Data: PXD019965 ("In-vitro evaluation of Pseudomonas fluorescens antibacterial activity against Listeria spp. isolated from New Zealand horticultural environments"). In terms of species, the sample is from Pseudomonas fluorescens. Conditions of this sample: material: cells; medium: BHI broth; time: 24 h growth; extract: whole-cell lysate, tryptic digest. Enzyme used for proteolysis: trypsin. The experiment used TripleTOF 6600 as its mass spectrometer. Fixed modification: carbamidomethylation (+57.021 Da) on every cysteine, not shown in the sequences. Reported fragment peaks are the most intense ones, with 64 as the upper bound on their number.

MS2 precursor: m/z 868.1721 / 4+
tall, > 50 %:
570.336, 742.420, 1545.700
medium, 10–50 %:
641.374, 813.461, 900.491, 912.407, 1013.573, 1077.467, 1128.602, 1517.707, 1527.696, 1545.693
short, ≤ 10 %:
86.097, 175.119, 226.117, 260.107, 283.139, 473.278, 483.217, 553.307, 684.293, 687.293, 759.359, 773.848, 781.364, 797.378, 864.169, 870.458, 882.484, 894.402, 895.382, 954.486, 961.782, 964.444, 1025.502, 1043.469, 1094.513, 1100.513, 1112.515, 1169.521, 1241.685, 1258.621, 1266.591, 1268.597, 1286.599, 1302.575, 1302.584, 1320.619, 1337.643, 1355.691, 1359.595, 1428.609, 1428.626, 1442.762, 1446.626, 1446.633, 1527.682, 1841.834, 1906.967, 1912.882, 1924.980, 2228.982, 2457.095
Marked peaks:
- 175.12: y_1 +R
- 473.28: y_4 +GQL
- 570.34: y_5 +P
- 641.37: y_6 +A
- 742.42: y_7 +T
- 813.46: y_8 +A
- 900.49: y_9 +S
- 1013.57: y_10 +L
- 1128.60: y_11 +D
- 1241.69: y_12 +L
- 1442.76: y_14 +SN
- 1924.98: y_19
- 260.11: b_2 +MQ
- 1077.47: b_9
- 1302.58: b_11 +PQ
- 1359.60: b_12 +G
- 1446.63: b_13 +S
- 1545.69: b_14 +V
- 1841.83: b_17 +PQA
- 1912.88: b_18 +A
- 2228.98: b_21 +DSN
- 2457.10: b_23 +LD
- 1527.70: b_30(2+)
- 553.31: y_5-NH3
- 882.48: y_9-H2O
- 1906.97: y_19-H2O
- 954.49: y_19-NH3(2+)
- 1428.61: b_13-H2O
- 1527.68: b_14-H2O
- 1517.71: a_14
- 226.12: internal PQ
- 283.14: internal PQG
- 483.22: internal PQAAD
- 86.10: imm. L/I
Likeliest peptide: MQTDTTRENPQGSVPQAADSNLDLSATAPGQLR
Match confidence: confident
Molecular formula: C141H233N45O55S; Calculated monoisotopic mass: 3468.6539 Da; Error: +1.5 ppm; Explained intensity: 74%; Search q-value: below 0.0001; Observed mass: 3468.659 Da; Residues the ladder does not order: M1-Q2, T3-N9, P10-Q11, P15-A17, S20-N21, Q31-L32